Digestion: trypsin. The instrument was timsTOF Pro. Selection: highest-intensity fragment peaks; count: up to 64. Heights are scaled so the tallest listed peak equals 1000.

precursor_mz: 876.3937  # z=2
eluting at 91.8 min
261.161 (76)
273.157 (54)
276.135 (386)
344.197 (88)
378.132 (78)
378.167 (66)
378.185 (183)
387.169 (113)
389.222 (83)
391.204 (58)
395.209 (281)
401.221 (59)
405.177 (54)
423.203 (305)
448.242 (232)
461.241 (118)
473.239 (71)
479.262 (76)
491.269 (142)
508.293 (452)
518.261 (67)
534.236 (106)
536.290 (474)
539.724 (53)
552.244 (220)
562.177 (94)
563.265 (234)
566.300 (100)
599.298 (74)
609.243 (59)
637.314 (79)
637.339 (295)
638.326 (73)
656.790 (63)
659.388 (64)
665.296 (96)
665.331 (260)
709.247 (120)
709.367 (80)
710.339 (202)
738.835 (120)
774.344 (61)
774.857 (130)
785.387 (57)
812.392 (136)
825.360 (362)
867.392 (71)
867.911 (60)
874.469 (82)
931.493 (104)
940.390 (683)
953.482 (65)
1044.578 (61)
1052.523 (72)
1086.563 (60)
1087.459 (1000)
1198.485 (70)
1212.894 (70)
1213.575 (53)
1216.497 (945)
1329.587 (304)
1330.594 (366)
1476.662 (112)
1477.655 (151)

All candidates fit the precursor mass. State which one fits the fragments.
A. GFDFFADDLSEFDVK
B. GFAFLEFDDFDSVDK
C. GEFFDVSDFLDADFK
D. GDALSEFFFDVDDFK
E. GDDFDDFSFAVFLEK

B fits best. Matches (b and y ions) = 2 for A, 17 for B, 0 for C, 1 for D and 1 for E.

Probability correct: 0.99
Fragment matches: 261.16 int FL | 276.14 b3 | 378.13 int FDD | 395.21 a4 | 423.20 b4 | 448.24 y4 | 461.24 int AFLE | 479.26 int FAFL | 508.29 a5 | 536.29 b5 | 563.27 y5 | 637.34 a6 | 656.79 y11-NH3^2 | 665.30 y11^2 | 665.33 b6 | 710.34 y6 | 738.84 y12^2 | 774.34 y13^2 | 812.39 b7 | 825.36 y7 | 867.39 precursor-H2O^2 | 940.39 y8 | 1087.46 y9 | 1198.49 y10-H2O | 1216.50 y10 | 1329.59 y11 | 1330.59 y11 isotope | 1476.66 y12 | 1477.66 y12 isotope